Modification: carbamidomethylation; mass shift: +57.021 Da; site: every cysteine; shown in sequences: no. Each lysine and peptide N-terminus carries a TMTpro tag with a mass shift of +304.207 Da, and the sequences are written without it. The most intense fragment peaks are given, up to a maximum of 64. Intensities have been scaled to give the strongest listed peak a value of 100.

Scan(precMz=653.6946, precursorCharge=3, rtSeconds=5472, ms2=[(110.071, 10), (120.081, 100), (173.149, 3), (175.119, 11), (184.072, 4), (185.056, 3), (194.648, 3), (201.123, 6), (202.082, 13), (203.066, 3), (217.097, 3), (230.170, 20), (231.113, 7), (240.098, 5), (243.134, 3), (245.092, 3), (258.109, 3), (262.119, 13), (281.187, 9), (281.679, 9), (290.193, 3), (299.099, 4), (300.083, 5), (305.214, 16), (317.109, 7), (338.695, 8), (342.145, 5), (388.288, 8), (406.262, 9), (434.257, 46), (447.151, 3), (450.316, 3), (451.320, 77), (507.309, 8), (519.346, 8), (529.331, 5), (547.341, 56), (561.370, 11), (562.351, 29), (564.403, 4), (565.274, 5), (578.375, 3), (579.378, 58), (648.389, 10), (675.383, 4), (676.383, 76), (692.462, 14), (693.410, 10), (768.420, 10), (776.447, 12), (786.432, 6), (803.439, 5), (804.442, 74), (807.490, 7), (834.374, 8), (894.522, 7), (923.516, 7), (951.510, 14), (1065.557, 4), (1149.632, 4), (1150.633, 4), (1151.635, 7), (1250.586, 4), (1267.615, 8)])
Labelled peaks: 451.320 is y1; 579.378 is y2; 290.193 is y2²⁺; 692.462 is y3; 807.490 is y4; 894.522 is y5; 434.257 is b1; 547.341 is b2; 676.383 is b3; 804.442 is b4; 951.510 is b5; 1065.557 is b6; 1267.615 is b8; 561.370 is y2-H2O; 562.351 is y2-NH3; 281.679 is y2-NH3²⁺; 529.331 is b2-H2O; 786.432 is b4-H2O; 1250.586 is b8-NH3; 406.262 is a1; 519.346 is a2; 648.389 is a3; 776.447 is a4; 923.516 is a5; 184.072 is int. NS-H2O; 185.056 is int. SD-H2O; 202.082 is int. NS; 203.066 is int. SD; 240.098 is int. EQ-H2O; 243.134 is int. LE; 258.109 is int. EQ; 262.119 is int. FN; 299.099 is int. NSD-H2O; 317.109 is int. NSD; 120.081 is imm(F); 305.214 is whole tag
Candidate peptides:
1) ELEQFNSDIQK	secure, 99%
PTMs: only the fixed ones
Chemical formula: C74[13C]14H141N17[15N]4O28
Theoretical neutral mass: 1958.0606 Da
Mass error: +0.7 ppm
Matched intensity: 80%
Bonds covered: 10 of 10
Protein's organism: Homo sapiens
Observed mass: 1958.062 Da

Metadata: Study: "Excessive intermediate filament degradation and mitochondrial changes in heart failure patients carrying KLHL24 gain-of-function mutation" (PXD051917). Sampled organism(s): Homo sapiens. The proteins had been digested by trypsin. Fragmentation: HCD; instrument: Orbitrap Exploris 480.